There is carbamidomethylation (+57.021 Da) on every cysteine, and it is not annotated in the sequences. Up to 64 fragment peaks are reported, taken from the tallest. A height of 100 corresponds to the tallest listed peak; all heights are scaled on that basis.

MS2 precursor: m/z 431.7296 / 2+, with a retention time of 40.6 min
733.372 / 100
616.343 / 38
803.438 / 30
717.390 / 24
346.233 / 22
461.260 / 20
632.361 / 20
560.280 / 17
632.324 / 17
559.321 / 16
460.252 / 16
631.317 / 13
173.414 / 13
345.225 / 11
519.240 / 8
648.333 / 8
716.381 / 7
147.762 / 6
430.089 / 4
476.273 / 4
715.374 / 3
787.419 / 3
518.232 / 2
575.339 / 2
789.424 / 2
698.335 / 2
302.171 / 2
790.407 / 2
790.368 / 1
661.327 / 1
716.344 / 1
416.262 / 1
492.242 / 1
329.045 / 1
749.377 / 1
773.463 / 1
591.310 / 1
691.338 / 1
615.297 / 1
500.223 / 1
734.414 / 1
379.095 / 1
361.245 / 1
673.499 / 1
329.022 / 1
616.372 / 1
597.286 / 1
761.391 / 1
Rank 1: ETGVDLTK
Certainty: secure
Chemical formula: C36H63N9O15; Calculated monoisotopic mass: 861.4444 Da; Precursor mass error: +0.3 ppm; Backbone bonds with an ion: 7 of 7; Protein: Stress-70 protein, mitochondrial (HSPA9, P38646); Location: 293-300; Organism: Homo sapiens; Order not shown by the fragments: none
Fragment annotation:
* 361.245 = y3
* 476.273 = y4
* 575.339 = y5
* 632.361 = y6
* 345.225 = z3
* 460.252 = z4
* 559.321 = z5
* 616.343 = z6
* 717.390 = z7
* 519.240 = c5
* 632.324 = c6
* 733.372 = c7
* 346.233 = z3+H
* 461.260 = z4+H
* 518.232 = c5-H
* 631.317 = c6-H

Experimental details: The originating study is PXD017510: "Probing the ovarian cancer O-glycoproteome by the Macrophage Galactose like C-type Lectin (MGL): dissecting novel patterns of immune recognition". The sample derives from Homo sapiens. The study probes the ovarian cancer O-glycoproteome for Tn-carrying glycopeptides that bind the dendritic cell lectin MGL, using lectin weak affinity chromatography with MGL or VVA on glycoengineered ovarian cancer cells (COSMC knockout SimpleCells) and tumor tissues. These runs are VVA-enriched glycopeptides from total cell lysate or secretome of two ovarian cancer cell lines. The sample: strain: SKOV-3; material: total cell lysate; genotype: COSMC knockout (SimpleCell); medium: McCoy's 5a with 10% fetal calf serum; health: ovarian cancer; extract: VVA lectin weak affinity chromatography Tn-glycopeptide enrichment. The protein sample was treated with trypsin for digestion. The peptide ions were fragmented by ETD; the mass spectrometer was Orbitrap Fusion.